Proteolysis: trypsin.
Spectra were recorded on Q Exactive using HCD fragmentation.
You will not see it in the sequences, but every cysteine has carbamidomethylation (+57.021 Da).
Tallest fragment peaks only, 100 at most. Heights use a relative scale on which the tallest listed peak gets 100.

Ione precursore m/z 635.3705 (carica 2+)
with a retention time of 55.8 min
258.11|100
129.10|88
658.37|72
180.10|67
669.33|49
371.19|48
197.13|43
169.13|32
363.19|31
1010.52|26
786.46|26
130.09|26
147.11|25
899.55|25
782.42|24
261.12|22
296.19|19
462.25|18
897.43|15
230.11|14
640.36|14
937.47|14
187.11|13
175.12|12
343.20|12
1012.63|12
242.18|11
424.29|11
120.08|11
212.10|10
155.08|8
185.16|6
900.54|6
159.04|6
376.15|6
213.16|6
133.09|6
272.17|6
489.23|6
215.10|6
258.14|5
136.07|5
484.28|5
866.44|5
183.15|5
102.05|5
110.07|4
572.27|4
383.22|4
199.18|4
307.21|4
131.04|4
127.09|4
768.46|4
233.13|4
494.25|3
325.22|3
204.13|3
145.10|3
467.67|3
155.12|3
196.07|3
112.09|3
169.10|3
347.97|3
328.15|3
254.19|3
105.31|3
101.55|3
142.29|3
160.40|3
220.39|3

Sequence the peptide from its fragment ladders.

Given a precursor m/z of 635.3705 and a charge of 2+, the neutral mass equals 1268.726 Da.

y series, read from the C-terminus, beginning at water plus a proton (19.018):
y1 147.11: +128.09 = K
y3 363.19: +216.08 = a gap (could be D + T, or E + S, in either order)
y4 462.25: +99.06 = V
y6 658.37: +196.12 = a gap (could be P + V, in either order)
y7 786.46: +128.09 = K
y8 899.55: +113.09 = L/I
y9 1012.63: +113.08 = L/I
Gap between the last y ion and the whole peptide (MH+): 257.10 = a gap (could be A + W, or E + Q, in either order)

b ladder (N-terminus first), start = proton (1.007):
b1 159.04: +158.03 = D with the terminal +43.01
b2 258.11: +99.07 = V
b3 371.19: +113.08 = L/I
b4 484.28: +113.09 = L/I

These steps get as far as (carb)-DVLLK[196.12 Da]V[216.08 Da]K, leaving the gaps open. L is written for L/I.

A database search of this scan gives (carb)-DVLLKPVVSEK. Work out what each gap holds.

PV accounts for the 196.12 gap (calc. 196.121).
SE accounts for the 216.08 gap (calc. 216.075).
Its calculated mass is 1268.734 Da, and the precursor gives 1268.726.

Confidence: probable, 90%
Assignments:
102.05	imm(E)
129.10	y1-H2O
130.09	y1-NH3
131.04	a1
147.11	y1
159.04	b1
169.10	internal VS-H2O
169.13	internal PV-CO
185.16	internal VL-CO
187.11	internal VS
197.13	internal PV
213.16	internal VL
230.11	a2
242.18	internal LK
258.11	b2
258.14	y2-H2O
296.19	internal PVV
325.22	internal KPV
343.20	a3
363.19	y3
371.19	b3
383.22	internal PVVS
424.29	internal KPVV
462.25	y4
484.28	b4
640.36	y6-H2O
658.37	y6
768.46	y7-H2O
786.46	y7
899.55	y8
1012.63	y9